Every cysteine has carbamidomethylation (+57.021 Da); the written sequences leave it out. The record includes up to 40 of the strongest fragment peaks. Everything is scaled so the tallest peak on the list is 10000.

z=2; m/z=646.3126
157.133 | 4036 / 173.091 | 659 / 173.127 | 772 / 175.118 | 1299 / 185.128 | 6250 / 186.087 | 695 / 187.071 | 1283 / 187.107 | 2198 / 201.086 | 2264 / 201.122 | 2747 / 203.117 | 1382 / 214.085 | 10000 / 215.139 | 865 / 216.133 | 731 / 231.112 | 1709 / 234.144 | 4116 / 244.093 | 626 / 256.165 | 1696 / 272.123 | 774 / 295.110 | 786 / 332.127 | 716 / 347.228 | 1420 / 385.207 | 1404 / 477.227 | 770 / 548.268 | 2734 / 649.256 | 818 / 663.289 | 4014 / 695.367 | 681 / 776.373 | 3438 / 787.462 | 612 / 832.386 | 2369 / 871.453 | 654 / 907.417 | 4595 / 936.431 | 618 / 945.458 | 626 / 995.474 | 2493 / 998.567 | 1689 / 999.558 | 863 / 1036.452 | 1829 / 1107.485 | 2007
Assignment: LAAEMIDAQDSK
How sure: 99%
Modified residues: none
Calculated monoisotopic mass: 1290.6126 Da
Precursor mass error: -1.5 ppm
Matched intensity: 55%
Bond coverage: 8 of 11
Precursor neutral mass: 1290.611 Da
Residues the ladder does not order: L1-A2, Q9-D10, S11-K12
Annotation: [(157.133, "a2"), (173.091, "internal AE-CO"), (185.128, "b2"), (187.071, "internal DA"), (201.086, "internal AE"), (216.133, "y2-H2O"), (234.144, "y2"), (244.093, "internal QD"), (256.165, "b3"), (272.123, "internal AAE"), (332.127, "internal AEM"), (385.207, "b4"), (477.227, "y4"), (548.268, "y5"), (663.289, "y6"), (776.373, "y7"), (907.417, "y8"), (1036.452, "y9"), (1107.485, "y10")]

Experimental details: Protein cleavage by trypsin. Which instrument? Q Exactive.